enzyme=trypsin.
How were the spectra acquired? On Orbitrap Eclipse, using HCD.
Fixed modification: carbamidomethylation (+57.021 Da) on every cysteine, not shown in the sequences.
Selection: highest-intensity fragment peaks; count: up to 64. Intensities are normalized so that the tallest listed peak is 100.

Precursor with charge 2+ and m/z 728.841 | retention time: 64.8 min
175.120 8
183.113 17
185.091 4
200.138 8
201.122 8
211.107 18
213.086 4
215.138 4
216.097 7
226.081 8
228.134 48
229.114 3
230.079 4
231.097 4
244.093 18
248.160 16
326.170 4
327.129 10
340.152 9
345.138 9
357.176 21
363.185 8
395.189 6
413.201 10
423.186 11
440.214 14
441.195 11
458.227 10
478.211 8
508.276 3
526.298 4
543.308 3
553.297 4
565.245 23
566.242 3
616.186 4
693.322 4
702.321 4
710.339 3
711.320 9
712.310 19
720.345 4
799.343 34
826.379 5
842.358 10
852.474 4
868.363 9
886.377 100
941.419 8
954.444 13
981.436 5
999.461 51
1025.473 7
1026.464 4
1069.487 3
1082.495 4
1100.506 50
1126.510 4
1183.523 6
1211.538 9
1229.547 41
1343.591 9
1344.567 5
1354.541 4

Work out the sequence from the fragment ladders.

Precursor (2+) at m/z 728.841: neutral mass 1455.667 Da.

y-ion series, C-terminus onward, starting at 19.018 (water plus a proton):
y2 248.160: +229.142 = tentatively K + T, order unknown
y3 363.185: +115.025 = D
y4 478.211: +115.026 = D
y5 565.245: +87.034 = S
y6 712.310: +147.065 = F
y7 799.343: +87.033 = S
y8 886.377: +87.034 = S
y9 999.461: +113.084 = L/I
y10 1100.506: +101.045 = T
y11 1229.547: +129.041 = E
y12 1343.591: +114.044 = N
Difference between MH+ and the last y ion: 113.08 = L/I

Reading the b ions from the N-terminus, with a proton (1.007) as the start:
b2 228.134: +227.127 = tentatively A + R, or L/I + N, or Q + V, order unknown
b3 357.176: +129.042 = E
b4 458.227: +101.051 = T

These steps get as far as LNETLSSFSDD<gap 229.142>, leaving the gaps open. Leu and Ile weigh the same, so both are written L.

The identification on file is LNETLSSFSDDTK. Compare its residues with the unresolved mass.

The gap of 229.142 is TK, calculated 229.143.
The peptide's calculated mass is 1455.673 Da.

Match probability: 0.99
Identified fragments:
LS-18 internal: 183.113
a2: 200.138
LS internal: 201.122
b2-17: 211.107
ET-18 internal: 213.086
TL internal: 215.138
NE-28 internal: 216.097
NE-18 internal: 226.081
b2: 228.134
ET internal: 231.097
NE internal: 244.093
y2: 248.160
NET-18 internal: 327.129
b3-17: 340.152
NET internal: 345.138
b3: 357.176
y3: 363.185
b4-18: 440.214
b4-17: 441.195
b4: 458.227
y4: 478.211
b5-18: 553.297
y5: 565.245
y6: 712.310
y7: 799.343
y8-18: 868.363
y8: 886.377
y9: 999.461
y10-18: 1082.495
y10: 1100.506
y11-18: 1211.538
y11: 1229.547
y12: 1343.591